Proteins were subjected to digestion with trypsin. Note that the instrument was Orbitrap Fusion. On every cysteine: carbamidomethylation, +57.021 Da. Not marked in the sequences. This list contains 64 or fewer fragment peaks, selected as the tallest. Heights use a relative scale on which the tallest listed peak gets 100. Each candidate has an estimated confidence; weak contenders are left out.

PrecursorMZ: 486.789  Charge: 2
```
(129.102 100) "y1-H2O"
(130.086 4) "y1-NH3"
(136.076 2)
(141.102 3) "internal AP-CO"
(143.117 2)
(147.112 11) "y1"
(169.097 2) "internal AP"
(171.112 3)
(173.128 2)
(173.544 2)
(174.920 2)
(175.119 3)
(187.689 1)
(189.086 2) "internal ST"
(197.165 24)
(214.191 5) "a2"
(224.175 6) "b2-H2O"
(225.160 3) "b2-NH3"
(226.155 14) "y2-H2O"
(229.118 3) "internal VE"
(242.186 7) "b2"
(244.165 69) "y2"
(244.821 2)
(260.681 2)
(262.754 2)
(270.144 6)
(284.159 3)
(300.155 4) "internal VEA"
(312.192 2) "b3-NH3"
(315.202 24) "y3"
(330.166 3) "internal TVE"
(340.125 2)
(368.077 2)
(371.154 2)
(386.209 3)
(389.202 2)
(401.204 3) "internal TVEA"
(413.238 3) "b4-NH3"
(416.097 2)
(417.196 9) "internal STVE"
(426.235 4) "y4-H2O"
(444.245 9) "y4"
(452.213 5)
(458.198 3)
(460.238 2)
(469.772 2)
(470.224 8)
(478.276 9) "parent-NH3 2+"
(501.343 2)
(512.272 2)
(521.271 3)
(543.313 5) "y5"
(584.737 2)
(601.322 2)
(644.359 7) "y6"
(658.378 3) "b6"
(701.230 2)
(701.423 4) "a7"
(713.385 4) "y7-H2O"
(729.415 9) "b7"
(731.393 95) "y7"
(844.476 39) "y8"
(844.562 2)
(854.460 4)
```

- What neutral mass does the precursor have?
  The neutral mass is 971.563 Da, from (m/z − 1.00728) × 2.

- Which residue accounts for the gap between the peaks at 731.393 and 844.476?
  Subtraction gives 113.083, which matches the residue mass of leucine or isoleucine (L/I) (113.084).

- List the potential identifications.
  1. KISTVEAPK	0.99

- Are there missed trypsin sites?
  Yes; the enzyme missed 1, after K1.

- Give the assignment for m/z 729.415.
  Ion: b7. m/z: 729.415. Corresponds to the first 7 residues (KISTVEA), charge 1+.

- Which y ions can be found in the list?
  y1, y2, y3, y4, y5, y6, y7 and y8.